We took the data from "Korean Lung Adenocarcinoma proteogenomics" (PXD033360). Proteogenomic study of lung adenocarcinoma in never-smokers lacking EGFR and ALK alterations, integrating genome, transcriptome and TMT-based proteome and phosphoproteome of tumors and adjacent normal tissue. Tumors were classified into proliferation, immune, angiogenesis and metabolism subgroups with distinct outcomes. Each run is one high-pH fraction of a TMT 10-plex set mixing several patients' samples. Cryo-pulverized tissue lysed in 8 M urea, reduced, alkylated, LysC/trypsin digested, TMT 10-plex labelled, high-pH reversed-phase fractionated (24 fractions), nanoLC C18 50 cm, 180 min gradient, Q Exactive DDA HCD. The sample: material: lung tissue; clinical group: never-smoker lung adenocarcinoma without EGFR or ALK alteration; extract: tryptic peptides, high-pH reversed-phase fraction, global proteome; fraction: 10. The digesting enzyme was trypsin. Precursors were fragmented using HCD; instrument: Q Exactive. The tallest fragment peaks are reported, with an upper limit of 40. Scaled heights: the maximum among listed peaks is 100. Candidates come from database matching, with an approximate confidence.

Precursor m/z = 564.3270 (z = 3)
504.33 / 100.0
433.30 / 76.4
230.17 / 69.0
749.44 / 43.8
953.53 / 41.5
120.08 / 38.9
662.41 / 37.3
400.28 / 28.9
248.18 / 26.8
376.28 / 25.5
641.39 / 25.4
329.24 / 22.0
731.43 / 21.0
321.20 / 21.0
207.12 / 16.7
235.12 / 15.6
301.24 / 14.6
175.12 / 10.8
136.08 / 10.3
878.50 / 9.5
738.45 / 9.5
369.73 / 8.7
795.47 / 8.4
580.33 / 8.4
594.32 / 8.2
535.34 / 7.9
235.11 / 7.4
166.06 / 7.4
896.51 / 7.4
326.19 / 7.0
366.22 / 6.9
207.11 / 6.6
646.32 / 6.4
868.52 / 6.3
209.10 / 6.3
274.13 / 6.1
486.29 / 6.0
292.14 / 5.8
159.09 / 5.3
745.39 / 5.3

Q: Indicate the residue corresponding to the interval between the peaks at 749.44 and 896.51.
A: gap=147.07; residue=phenylalanine (F); residue mass=147.07

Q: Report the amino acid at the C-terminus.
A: K, lysine.

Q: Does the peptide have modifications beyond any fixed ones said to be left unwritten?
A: Yes. On the peptide: a TMT 6/10/11-plex tag on the N-terminus and a TMT 6/10/11-plex tag on K12.

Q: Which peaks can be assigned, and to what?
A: y1+ = 376.28 | y2+ = 433.30 | y3+ = 504.33 | y4+ = 641.39 | y4++ = 321.20 | y5+ = 738.45 | y5++ = 369.73 | y6+ = 795.47 | b1+ = 329.24 | b2+ = 400.28 | b4+ = 662.41 | b5+ = 749.44 | b6+ = 896.51 | b7+ = 953.53 | b9++ = 594.32 | b5-H2O+ = 731.43 | b6-H2O+ = 878.50 | a1+ = 301.24 | a3+ = 535.34 | a6+ = 868.52 | AY-CO internal = 207.11 | PH-CO internal = 207.12 | HA internal = 209.10 | AY internal = 235.11 | PH internal = 235.12 | GPH internal = 292.14 | imm(F) = 120.08 | imm(Y) = 136.08 | tag ion = 230.17

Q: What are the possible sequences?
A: [+229.1629]-VAYVSFGPHAGK[+229.1629]
How sure: secure, 99%
Alternative assignments: none found

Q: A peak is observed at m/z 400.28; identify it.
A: The peak at m/z 400.28 is assigned to b2+, which represents the first 2 residues (VA), charge 1+.

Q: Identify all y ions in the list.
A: y1, y2, y3, y4, y5 and y6.

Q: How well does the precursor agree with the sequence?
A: The calculated m/z equals 564.3276; accordingly, the error equals -1.0 ppm.